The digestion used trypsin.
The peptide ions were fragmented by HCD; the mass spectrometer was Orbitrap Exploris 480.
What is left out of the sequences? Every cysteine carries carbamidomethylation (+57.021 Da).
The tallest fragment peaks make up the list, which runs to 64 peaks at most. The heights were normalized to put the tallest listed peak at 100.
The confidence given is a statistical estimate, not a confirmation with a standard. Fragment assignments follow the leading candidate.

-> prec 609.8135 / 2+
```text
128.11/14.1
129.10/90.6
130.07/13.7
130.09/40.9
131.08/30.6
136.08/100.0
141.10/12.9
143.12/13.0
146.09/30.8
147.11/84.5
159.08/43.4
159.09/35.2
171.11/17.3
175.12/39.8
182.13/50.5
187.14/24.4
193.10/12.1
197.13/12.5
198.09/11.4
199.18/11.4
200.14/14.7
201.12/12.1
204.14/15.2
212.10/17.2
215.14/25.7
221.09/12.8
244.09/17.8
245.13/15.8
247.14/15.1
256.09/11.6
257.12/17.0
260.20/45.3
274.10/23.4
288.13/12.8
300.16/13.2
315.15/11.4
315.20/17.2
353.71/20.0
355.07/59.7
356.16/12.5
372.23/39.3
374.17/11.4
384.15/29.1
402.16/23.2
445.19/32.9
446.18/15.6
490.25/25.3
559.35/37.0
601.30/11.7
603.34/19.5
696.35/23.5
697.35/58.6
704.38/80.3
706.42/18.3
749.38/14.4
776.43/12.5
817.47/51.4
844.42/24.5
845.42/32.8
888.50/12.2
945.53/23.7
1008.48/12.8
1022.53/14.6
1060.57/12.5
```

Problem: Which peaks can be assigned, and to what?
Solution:
ion	m/z
y1-H2O	129.10
y1-NH3	130.09
a2	131.08
y1	147.11
b2	159.08
b3-H2O	256.09
y2	260.20
b3	274.10
b5-H2O	384.15
b5	402.16
TIDD internal	445.19
y4	490.25
p-NH3++	601.30
y5	603.34
y6	704.38
y7	817.47
y8	888.50
y9	945.53
y10	1060.57

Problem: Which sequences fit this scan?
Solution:
#1 TGDGAITIDDIK (prob. 0.99)